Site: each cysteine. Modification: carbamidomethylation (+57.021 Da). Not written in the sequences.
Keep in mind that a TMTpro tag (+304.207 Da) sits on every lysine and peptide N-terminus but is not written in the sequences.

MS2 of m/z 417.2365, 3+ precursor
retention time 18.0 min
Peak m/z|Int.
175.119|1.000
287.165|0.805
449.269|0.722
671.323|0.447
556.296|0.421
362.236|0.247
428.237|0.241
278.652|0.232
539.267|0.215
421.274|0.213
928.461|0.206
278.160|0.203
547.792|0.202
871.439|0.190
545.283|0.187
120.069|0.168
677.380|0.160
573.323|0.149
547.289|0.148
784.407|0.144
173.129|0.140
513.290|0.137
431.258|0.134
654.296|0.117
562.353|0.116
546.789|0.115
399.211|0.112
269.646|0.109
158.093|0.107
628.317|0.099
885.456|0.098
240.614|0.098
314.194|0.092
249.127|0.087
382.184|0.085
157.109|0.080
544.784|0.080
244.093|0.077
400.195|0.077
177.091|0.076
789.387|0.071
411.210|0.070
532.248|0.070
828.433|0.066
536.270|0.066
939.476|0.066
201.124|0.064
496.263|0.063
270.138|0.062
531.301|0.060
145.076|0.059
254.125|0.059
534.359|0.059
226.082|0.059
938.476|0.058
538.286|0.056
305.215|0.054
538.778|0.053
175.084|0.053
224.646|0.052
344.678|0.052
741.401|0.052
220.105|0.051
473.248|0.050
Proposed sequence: GSLDQNRR (secure, 99%)
Mods: only the fixed ones
Monoisotopic mass: 1248.6859 Da
Precursor error: +1.4 ppm
Matched intensity: 62%
Species: Rattus norvegicus
Residues whose order the peaks leave open: Q5-R7
Peak annotations:
ion	m/z
y_1-H2O	157.109
y_1-NH3	158.093
int SL-CO	173.129
y_1	175.119
int SL	201.124
int DQ	244.093
y_4-NH3++	278.652
y_4++	287.165
cleaved tag	305.215
y_2-NH3	314.194
y_5++	344.678
b_1	362.236
int QNR	399.211
a_2	421.274
y_3-NH3	428.237
b_2-H2O	431.258
b_2	449.269
a_3	534.359
y_4-NH3	556.296
b_3	562.353
y_4	573.323
y_5-NH3	671.323
b_4	677.380
y_6-NH3	784.407
y_7-NH3	871.439

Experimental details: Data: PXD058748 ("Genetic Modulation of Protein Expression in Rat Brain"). Material from Rattus norvegicus was analysed. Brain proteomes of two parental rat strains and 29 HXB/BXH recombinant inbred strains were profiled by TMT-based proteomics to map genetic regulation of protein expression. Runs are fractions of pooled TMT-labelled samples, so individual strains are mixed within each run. Sample conditions: material: whole brain. The protease here was trypsin. Tandem mass spectra were obtained on Orbitrap Fusion by means of HCD fragmentation.